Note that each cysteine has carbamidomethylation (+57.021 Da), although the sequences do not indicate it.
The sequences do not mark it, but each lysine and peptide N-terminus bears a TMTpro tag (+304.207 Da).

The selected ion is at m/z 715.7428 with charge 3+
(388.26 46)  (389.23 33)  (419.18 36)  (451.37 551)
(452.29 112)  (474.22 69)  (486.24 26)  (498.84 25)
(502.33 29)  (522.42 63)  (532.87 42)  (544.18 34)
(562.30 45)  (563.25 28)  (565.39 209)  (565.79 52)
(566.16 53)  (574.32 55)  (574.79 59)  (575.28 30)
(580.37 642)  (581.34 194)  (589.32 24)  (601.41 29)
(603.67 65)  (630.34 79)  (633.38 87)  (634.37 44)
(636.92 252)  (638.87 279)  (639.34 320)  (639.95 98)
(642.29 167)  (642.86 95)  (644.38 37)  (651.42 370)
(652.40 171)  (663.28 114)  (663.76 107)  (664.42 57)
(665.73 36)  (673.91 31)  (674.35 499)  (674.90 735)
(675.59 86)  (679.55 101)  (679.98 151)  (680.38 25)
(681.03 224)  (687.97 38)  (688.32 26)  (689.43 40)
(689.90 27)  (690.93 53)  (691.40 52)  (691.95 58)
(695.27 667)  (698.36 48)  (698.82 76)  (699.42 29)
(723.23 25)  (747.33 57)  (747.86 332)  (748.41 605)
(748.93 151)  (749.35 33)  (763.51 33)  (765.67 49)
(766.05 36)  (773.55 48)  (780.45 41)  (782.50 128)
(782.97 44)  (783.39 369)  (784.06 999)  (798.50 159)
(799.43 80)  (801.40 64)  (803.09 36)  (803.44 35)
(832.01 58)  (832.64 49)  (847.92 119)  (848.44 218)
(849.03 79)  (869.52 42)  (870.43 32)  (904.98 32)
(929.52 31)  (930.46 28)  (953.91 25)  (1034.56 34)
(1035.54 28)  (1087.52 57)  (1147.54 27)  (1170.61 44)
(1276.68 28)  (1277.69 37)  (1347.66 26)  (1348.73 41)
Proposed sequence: LLIECTLEAFAEK
Confidence in the match: 90%
Elemental formula: C85[13C]14H163N17[15N]4O28S | Monoisotopic mass: 2144.2048 Da | Precursor error: +0.8 ppm | Share of listed intensity explained: 39% | Protein: Phosphoribosylformylglycinamidine synthase subunit PurL (purL, A0A291QBA2) | Position in protein: 259-271
Explained peaks:
451.37,y(1)
452.29,y(1) isotope
565.39,b(7)-H2O 2+
580.37,y(2)
581.34,y(2) isotope
633.38,y(3)-H2O
639.34,b(8) 2+
644.38,b(3)
651.42,y(3)
652.40,y(3) isotope
674.35,b(9) 2+
748.41,b(10) 2+
773.55,b(4)
783.39,b(11) 2+
798.50,y(4)
799.43,y(4) isotope
848.44,b(12) 2+
869.52,y(5)
1034.56,b(6)
1276.68,b(8)
1347.66,b(9)

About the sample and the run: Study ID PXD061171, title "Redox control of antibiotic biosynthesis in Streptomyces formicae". Organism: Streptomyces formicae. Sample details: material: whole-cell biomass; medium: SFM agar; time: 5 days growth. The sample was digested using trypsin. Peptides were fragmented with CID and the spectra were recorded on Orbitrap Eclipse. The fragment scans are low resolution (about ±0.5 m/z).